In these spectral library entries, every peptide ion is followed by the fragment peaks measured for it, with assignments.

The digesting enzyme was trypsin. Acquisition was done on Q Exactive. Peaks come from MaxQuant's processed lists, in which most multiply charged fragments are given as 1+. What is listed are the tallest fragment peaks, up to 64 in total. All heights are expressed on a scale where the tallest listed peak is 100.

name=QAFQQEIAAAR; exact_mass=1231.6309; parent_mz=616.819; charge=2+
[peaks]
101.071;18.0 (a1)
110.071;46.5
120.080;100.0 (immonium F)
127.086;4.9
129.102;17.1
130.086;13.8
136.075;33.0
147.112;15.5
154.097;21.4
155.081;21.6
156.076;6.5
157.096;8.3
159.091;35.5
165.101;14.3
170.059;18.6
172.107;26.1 (a2)
173.127;7.6
175.118;34.3 (y1)
182.091;37.1 (b2-H2O)
183.076;6.7 (b2-NH3)
185.091;5.5
185.163;5.9
187.144;11.5
191.116;5.1
199.180;8.3
200.102;18.5 (b2)
201.122;5.7
203.101;6.9
204.112;10.8
215.138;5.5
229.129;5.2 (y2-NH3)
233.093;8.5
235.144;5.6
239.113;5.2
240.096;9.4
245.127;8.7
246.155;8.3 (y2)
249.159;5.7
276.142;28.5
294.154;7.6
298.117;8.7
299.119;13.3
300.122;15.2
300.162;5.2 (y3-NH3)
303.176;30.7
316.147;12.3
317.191;13.4 (y3)
330.144;13.3 (b3-NH3)
347.169;20.4 (b3)
388.227;35.1 (y4)
501.311;29.4 (y5)
582.200;12.7
630.353;40.1 (y6)
741.381;9.4 (y7-NH3)
758.410;50.9 (y7)
852.414;6.1
868.455;10.4 (y8-H2O)
869.439;24.4 (y8-NH3)
886.465;22.3 (y8)
918.477;10.0
922.530;7.4
938.462;20.9
1033.535;41.9 (y9)
1214.621;64.1
END
Est. probability: 90%

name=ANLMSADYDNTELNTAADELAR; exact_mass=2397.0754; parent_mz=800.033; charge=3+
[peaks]
101.071;2.4
102.055;6.7 (immonium E)
104.053;3.7 (immonium M)
110.071;2.7
115.086;3.1 (internal AA-CO)
120.080;15.7
129.102;6.3
131.081;2.4 (internal SA-CO)
136.075;18.8 (immonium Y)
141.065;8.5 (internal SA-H2O)
143.081;3.5 (internal AA)
145.096;3.0 (internal TA-CO)
155.081;2.5 (internal TA-H2O)
158.091;5.1 (a2)
159.076;5.0 (internal SA)
169.060;15.6 (b2-NH3)
169.133;6.1
171.075;2.5
173.091;3.5 (internal TA)
175.118;15.7 (y1)
183.113;2.7
186.086;100.0 (b2)
188.102;3.2 (internal NT-CO)
198.086;5.8 (internal NT-H2O)
200.138;5.4 (internal NL-CO)
201.122;4.0
212.101;2.5
215.138;3.6
216.097;11.2 (internal NT)
217.135;5.3 (internal LM-CO)
228.133;6.3 (internal NL)
245.131;3.5 (internal LM)
246.155;8.4 (y2)
251.101;7.6 (internal DY-CO)
254.149;8.5
271.175;7.2 (a3)
274.100;8.3 (internal SAD)
279.095;4.6 (internal DY)
299.170;61.4 (b3)
316.115;2.5 (internal ADE)
329.181;2.6 (internal LNT)
337.185;11.0
354.211;3.8
359.238;10.2 (y3)
430.211;5.3 (b4)
439.227;4.3
456.185;3.7
472.229;4.3 (y9-NH3++)
488.280;26.1 (y4)
500.215;3.0 (b5-NH3)
552.192;2.7
603.306;16.1 (y5)
674.342;49.1 (y6)
745.379;43.7 (y7)
846.423;27.4 (y8)
866.369;2.7 (b8)
942.460;8.8 (y9-H2O)
943.449;15.3 (y9-NH3)
945.437;2.5
960.467;38.6 (y9)
963.430;3.5
1055.523;11.3
1073.553;13.5 (y10)
1202.583;3.1
END
Est. probability: 99%

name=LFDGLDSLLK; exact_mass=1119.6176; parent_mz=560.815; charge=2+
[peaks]
103.055;1.0
110.071;3.0
120.081;54.2 (immonium F)
129.102;5.7 (y1-H2O)
130.086;4.7 (y1-NH3)
136.076;4.6
143.118;1.9 (internal GL-CO)
147.113;5.6 (y1)
157.133;3.2
159.092;1.6
171.113;1.5 (internal GL)
173.129;2.2 (internal SL-CO)
175.119;1.7
183.113;1.4 (internal SL-H2O)
185.165;2.0
201.123;2.9 (internal SL)
203.067;1.0 (internal DS)
233.128;1.5
233.165;34.3 (a2)
235.109;1.4 (internal FD-CO)
260.196;5.4 (y2)
261.124;1.3
261.160;5.1 (b2)
263.102;1.5 (internal FD)
286.139;3.3 (internal DGL)
298.141;2.7 (internal LDS-H2O)
316.151;2.1 (internal LDS)
320.125;1.2 (internal FDG)
355.161;1.3
373.283;1.2 (y3)
376.188;1.7 (b3)
401.167;2.2 (internal DGLD)
425.674;2.0
460.313;5.4 (y4)
468.247;1.5
470.189;1.7
486.256;1.7
488.199;2.7
555.274;1.3
573.285;1.1
575.344;3.3 (y5)
583.271;3.2
601.281;2.4
688.418;1.3 (y6)
745.444;10.2 (y7)
842.456;1.6 (y8-H2O)
860.472;20.3 (y8)
1007.539;6.1 (y9)
1119.612;100.0
END
Est. probability: 99%

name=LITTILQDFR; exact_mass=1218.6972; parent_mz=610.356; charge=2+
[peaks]
101.071;4.2 (immonium Q)
101.509;3.5
107.708;3.8
109.189;3.4
110.072;15.8
117.076;3.1
120.081;32.2 (immonium F)
129.102;10.4
130.086;4.3
132.674;3.8
143.642;3.7
147.112;11.5
157.134;23.0
158.092;3.6 (y1-NH3)
173.899;3.6
175.106;6.5 (internal TT-CO)
175.120;5.7 (y1)
183.150;4.2
197.129;3.8 (internal IT-H2O)
199.180;100.0 (a2)
203.103;3.7 (internal TT)
209.104;8.6
211.145;3.9
214.877;3.5
215.139;6.4 (internal IT)
226.082;6.3
226.155;9.4
227.175;34.1 (b2)
243.096;5.9
298.174;8.7
322.187;71.9 (y2)
328.223;4.0 (b3)
355.068;6.8
393.244;3.7
411.261;9.1 (b4-H2O)
429.271;4.3 (b4)
452.187;9.2
565.271;21.3 (y4)
678.356;44.4 (y5)
791.434;17.0 (y6)
892.488;16.8 (y7)
993.535;64.9 (y8)
END
Est. probability: 99%

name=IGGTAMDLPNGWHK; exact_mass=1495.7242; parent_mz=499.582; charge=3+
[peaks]
102.055;4.9
104.053;23.0 (immonium M)
110.071;30.0 (immonium H)
120.080;100.0
127.086;5.6
129.102;17.6 (y1-H2O)
130.065;5.0
130.086;10.7 (y1-NH3)
136.075;26.0
141.101;12.4
143.117;6.1 (a2)
147.112;26.6 (y1)
156.076;5.7
157.133;7.1
159.077;4.5
159.091;4.0 (immonium W)
167.080;4.7
169.097;6.6
171.112;14.1 (b2)
173.127;4.7
175.118;18.2
181.096;7.7
183.112;6.5
198.086;12.3 (internal GGT-H2O)
201.122;65.8
206.099;8.1
212.102;11.7
213.086;8.4
216.097;9.6 (internal GGT)
229.117;27.4
233.164;31.4
241.128;7.7
247.073;5.5
251.120;24.6
260.197;24.5
266.160;8.9 (y2-H2O)
269.122;20.7 (internal PNG)
284.170;8.7 (y2)
287.133;8.1 (internal GGTA)
312.660;4.3
318.110;8.9 (internal AMD)
328.113;5.5
343.208;6.1
368.688;7.2
369.686;7.6 (y6++)
382.206;5.7 (b5-H2O)
385.218;7.8
472.275;41.0
527.271;5.1 (y4)
528.268;6.6
572.346;10.8
641.308;4.2 (y5)
646.286;4.3 (b7)
658.335;9.0
698.358;16.5
701.377;6.7
719.388;9.7
720.372;7.2
736.365;9.2
737.389;25.1
738.365;57.8 (y6)
771.418;10.3
851.452;9.5 (y7)
966.466;9.5 (y8)
END
Est. probability: 99%

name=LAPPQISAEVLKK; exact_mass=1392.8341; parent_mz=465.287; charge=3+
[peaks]
102.055;8.2 (immonium E)
110.071;8.2
120.080;75.1
129.066;3.3
129.102;100.0 (y1-H2O)
130.086;17.9 (y1-NH3)
136.075;13.9
141.102;7.0
143.118;8.3
147.112;23.5 (y1)
157.133;49.4 (a2)
159.076;5.0
159.112;4.3
166.086;7.5
169.097;9.4
171.112;6.7
173.128;7.5
185.128;23.8 (b2)
185.164;8.8
187.107;17.6
196.119;4.0
197.128;14.7
201.122;19.2
204.633;6.6
212.138;6.0
215.138;21.5
225.122;4.4
225.157;6.5
226.117;25.0
242.184;11.7
244.184;3.4 (y4++)
270.180;7.1
275.207;9.1 (y2)
276.170;4.8
279.169;30.2
282.179;26.3 (b3)
288.118;9.4 (internal SAE)
299.697;4.7 (y5-H2O++)
305.181;9.7
323.170;13.9 (internal PPQ)
360.028;3.8
383.190;3.6
388.289;5.4 (y3)
391.181;9.8
408.260;6.8
410.272;5.1
418.266;8.2
436.252;11.4 (internal PPQI)
523.284;3.3 (internal PPQIS)
538.248;9.6
547.303;10.1
556.837;15.7 (y10++)
594.317;4.8 (internal PPQISA)
616.395;5.1 (y5)
660.388;22.9
687.431;6.6 (y6)
723.361;12.5
774.465;8.2 (y7)
816.481;20.2
817.471;8.6
887.545;6.5 (y8)
936.514;3.3
1209.715;81.2 (y11)
1367.780;3.2
END
Est. probability: 99%